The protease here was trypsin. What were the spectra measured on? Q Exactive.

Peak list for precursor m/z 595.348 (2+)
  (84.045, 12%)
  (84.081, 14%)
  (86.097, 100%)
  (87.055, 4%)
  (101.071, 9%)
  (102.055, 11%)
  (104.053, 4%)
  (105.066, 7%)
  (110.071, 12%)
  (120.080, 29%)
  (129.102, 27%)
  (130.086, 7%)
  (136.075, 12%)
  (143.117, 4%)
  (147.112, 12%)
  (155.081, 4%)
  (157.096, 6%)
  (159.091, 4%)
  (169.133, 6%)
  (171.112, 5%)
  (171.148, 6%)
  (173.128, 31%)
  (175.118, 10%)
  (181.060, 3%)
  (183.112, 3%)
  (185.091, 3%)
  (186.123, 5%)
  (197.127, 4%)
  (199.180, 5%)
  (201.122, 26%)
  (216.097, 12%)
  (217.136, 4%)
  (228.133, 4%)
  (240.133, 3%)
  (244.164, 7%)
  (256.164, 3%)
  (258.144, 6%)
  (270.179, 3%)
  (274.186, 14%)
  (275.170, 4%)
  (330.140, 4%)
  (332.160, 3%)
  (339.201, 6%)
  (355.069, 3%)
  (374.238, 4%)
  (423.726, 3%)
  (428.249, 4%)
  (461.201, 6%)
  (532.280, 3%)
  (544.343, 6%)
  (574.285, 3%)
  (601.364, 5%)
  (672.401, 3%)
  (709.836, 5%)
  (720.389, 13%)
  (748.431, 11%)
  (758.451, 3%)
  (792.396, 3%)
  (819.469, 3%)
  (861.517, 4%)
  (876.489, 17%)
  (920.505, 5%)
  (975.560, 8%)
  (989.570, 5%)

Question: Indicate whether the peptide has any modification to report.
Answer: No, none.

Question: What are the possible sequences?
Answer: SLIGFQGLVQK
Estimated confidence: 99%

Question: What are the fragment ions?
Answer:
- 84.05: immonium Q-NH3
- 84.08: immonium K-NH3
- 86.10: immonium L/I
- 101.07: immonium Q
- 120.08: immonium F
- 129.10: y1-H2O
- 130.09: y1-NH3
- 143.12: internal IG-CO
- 147.11: y1
- 171.11: internal IG
- 173.13: a2
- 183.11: b2-H2O
- 201.12: b2
- 228.13: internal VQ
- 258.14: y2-NH3
- 270.18: internal GLV
- 275.17: y2
- 374.24: y3
- 544.34: y5
- 672.40: y6
- 819.47: y7
- 876.49: y8
- 989.57: y9

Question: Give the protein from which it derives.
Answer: Myotubularin related protein 10 (MTMR10, A0A671XWG9), residues 412 to 422.

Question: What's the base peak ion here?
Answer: Ion: immonium L/I. m/z: 86.097. Corresponds to the immonium ion of leucine or isoleucine.